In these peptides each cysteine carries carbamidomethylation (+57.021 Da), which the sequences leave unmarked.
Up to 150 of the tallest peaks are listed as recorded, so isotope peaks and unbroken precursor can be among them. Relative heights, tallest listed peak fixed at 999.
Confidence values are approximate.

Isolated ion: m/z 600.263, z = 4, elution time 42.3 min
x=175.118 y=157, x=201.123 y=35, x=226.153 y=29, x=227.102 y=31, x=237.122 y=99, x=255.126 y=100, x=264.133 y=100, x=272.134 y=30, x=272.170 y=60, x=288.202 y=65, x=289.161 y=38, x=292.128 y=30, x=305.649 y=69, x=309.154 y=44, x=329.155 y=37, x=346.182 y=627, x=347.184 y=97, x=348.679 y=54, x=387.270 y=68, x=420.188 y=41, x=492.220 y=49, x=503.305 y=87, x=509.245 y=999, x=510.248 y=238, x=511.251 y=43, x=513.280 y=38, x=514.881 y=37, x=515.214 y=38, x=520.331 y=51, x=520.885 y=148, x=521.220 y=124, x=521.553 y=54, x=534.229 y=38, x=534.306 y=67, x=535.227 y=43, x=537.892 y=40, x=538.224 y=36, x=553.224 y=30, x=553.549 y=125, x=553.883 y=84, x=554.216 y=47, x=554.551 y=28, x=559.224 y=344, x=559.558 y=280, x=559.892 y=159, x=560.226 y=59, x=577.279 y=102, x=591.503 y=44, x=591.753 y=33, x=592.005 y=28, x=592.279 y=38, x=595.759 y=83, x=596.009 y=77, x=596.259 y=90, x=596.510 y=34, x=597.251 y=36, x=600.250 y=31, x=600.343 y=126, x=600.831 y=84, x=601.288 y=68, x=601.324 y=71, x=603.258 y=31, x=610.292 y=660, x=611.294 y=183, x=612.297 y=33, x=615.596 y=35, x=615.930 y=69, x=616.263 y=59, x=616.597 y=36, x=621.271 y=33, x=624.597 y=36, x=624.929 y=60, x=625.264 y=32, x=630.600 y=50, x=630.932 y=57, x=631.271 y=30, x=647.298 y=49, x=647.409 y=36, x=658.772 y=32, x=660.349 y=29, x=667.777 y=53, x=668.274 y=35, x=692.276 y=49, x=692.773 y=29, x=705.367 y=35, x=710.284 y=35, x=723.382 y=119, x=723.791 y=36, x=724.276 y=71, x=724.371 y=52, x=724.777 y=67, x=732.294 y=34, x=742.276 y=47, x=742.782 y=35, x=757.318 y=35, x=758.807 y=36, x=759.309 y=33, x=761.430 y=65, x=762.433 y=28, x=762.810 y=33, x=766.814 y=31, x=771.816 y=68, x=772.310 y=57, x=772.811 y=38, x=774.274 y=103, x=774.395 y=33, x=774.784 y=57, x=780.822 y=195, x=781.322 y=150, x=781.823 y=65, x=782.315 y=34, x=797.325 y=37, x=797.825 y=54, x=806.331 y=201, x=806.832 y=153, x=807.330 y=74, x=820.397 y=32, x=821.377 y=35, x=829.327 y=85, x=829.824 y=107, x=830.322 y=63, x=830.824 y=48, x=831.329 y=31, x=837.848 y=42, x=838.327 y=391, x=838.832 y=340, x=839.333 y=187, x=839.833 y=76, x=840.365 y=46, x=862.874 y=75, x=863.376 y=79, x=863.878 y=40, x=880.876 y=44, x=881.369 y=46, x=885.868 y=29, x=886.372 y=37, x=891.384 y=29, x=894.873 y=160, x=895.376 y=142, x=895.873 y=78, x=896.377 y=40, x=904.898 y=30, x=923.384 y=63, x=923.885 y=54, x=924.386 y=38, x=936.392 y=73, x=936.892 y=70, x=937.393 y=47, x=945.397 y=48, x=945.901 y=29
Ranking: {"KP(+15.99)GMFFNPEESELDLTYGNR and a calcium ion in place of two protons (+37.947 Da), position not fixed by the fragments": "55%", "KPGM(+15.99)FFNPEESELDLTYGNR + a calcium ion in place of two protons (+37.947 Da) (site open)": "35%"}
These differ only in where the modification sits.
Protein: Glucose-6-phosphate 1-dehydrogenase (G6PD, P11413)
Location: 408-427
Species: Homo sapiens
Annotated peaks for the first candidate:
509.245  y4
610.292  y5
346.182  y3
838.327  b14^2
838.832  b14^2 M+1
510.248  y4 M+1
780.822  b13^2
839.333  b14^2 M+2
611.294  y5 M+1
894.873  b15^2
175.118  y1
781.322  b13^2 M+1
895.376  b15^2 M+1
723.382  y6
829.824  b14-17^2
577.279  b5
255.126  y4^2
347.184  y3 M+1
596.259  precursor-17^4 M+1
829.327  b14-18^2
595.759  precursor-18^4
895.873  b15^2 M+2
596.009  precursor-17^4
839.833  b14^2 M+3
936.392  b16-18^2
724.276  b12^2
936.892  b16-18^2 M+1
305.649  y5^2
771.816  b13-18^2
724.777  b12^2 M+1
781.823  b13^2 M+2
830.322  b14-17^2 M+1
667.777  y11^2
492.220  y4-17
830.824  b14-17^2 M+2
945.397  b16^2
937.393  b16-18^2 M+2
511.251  y4 M+2
837.848  y14^2
896.377  b15^2 M+3
592.279  y5-18
289.161  y2
329.155  y3-17
886.372  b15-18^2 M+1
723.791  y12-17^2
705.367  y6-18
668.274  y11^2 M+1
596.510  precursor-17^4 M+2
732.294  y12^2
612.297  y5 M+2
820.397  y7-18
658.772  y11-18^2
227.102  internal PE
603.258  y10^2
831.329  b14-17^2 M+3
272.134  y2-17
945.901  b16^2 M+1
885.868  b15-18^2

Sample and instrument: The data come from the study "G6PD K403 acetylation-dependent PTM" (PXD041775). Sample organism: Homo sapiens. Conditions of this sample: strain: HEK293T; material: immunoprecipitated Flag-tagged G6PD (gel band); extract: anti-Flag immunoprecipitation, in-gel tryptic digest. Peptides were generated by digestion with trypsin. Fragmentation: HCD; instrument: Q Exactive.